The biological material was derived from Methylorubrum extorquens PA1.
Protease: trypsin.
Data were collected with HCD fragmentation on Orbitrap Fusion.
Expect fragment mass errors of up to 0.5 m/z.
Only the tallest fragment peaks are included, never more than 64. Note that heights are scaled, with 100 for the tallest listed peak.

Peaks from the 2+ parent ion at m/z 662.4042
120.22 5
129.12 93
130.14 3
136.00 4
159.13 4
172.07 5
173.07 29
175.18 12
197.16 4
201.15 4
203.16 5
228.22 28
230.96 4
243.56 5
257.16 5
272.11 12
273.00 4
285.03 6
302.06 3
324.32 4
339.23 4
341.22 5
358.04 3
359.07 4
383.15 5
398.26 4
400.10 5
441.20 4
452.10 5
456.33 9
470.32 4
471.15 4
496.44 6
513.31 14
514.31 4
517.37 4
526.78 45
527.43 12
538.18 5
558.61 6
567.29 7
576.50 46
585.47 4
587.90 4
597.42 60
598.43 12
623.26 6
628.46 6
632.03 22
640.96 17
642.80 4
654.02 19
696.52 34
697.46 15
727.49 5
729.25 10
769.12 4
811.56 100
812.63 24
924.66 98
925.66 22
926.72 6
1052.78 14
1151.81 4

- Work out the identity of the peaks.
  y1 +R (175.18); y5 (597.42); y6 +V (696.52); y7 +D (811.56); y8 +I (924.66); y9 +K (1052.78); y9++ (526.78); y10 +V (1151.81); y10++ (576.50); b1 +[+43.0058]-E (173.07); b2 +V (272.11); b4 +KI (513.31); b5 +D (628.46); b6 +V (727.49); y2-NH3 (257.16); b3-NH3 (383.15); b4-NH3 (496.44); b4 M+1 (514.31); y5 M+1 (598.43); y6 M+1 (697.46); y7 M+1 (812.63); y8 M+1 (925.66)

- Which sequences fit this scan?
  1) [+43.0058]-EVKIDVPLIVR - probable, 85%

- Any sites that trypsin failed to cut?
  The count is 1, after K3.

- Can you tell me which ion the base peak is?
  The peak at m/z 811.56 belongs to y7, i.e. the last 7 residues (DVPLIVR), charge 1+.

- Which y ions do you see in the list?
  y1, y5, y6, y7, y8, y9 and y10.

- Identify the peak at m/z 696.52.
  The annotation at m/z 696.52 is y6, which stands for the last 6 residues (VPLIVR), charge 1+.